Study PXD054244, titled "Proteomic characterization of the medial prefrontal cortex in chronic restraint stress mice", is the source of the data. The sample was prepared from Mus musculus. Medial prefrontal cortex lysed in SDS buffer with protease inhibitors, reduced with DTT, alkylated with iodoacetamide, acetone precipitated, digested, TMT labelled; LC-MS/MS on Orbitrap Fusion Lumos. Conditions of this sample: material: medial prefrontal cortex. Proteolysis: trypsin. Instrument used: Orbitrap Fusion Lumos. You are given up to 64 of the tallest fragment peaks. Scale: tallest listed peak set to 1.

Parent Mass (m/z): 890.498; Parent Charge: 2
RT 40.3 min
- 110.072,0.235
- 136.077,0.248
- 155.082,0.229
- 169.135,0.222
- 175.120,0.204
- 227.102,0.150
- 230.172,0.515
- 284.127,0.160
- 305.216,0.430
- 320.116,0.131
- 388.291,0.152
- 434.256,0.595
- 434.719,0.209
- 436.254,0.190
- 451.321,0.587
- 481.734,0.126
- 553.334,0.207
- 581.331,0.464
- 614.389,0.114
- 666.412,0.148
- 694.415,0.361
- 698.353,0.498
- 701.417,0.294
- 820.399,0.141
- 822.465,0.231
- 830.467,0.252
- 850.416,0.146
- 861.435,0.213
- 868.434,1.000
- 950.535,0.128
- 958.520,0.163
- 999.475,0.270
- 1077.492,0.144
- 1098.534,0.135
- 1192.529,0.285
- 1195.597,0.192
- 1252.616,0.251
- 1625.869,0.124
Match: [TMTpro]-EFLQGAESYK[TMTpro]
Reliability: confident, 99%
Mods: a TMTpro tag on the N-terminus and a TMTpro tag on K10 | Molecular formula: C69[13C]14H128N14[15N]4O24 | Calculated monoisotopic mass: 1778.9700 Da | Explained intensity: 42% | Bonds covered: 8 of 9 | Source protein: GRIP and coiled-coil domain-containing protein 2 (Gcc2, Q8CHG3) | Position in protein: 1003-1012 | Species: Mus musculus
Labelled peaks:
136.08 imm(Y)
305.22 intact tag
434.26 b(1)
451.32 y(1)
553.33 a(2)
581.33 b(2)
614.39 y(2)
666.41 a(3)
694.42 b(3)
701.42 y(3)
822.47 b(4)
830.47 y(4)
950.54 b(6)
958.52 y(6)
Probable co-eluting peptide: [TMTpro]-MFDYTDDPEGPVMPGSHSVER, charge 3, m/z 890.75; its peaks: y(1) 175.12, b(3) 698.35, y(8) 868.43, y(9) 999.48, b(6) 1077.49, b(7) 1192.53, y(11) 1195.60, y(12) 1252.62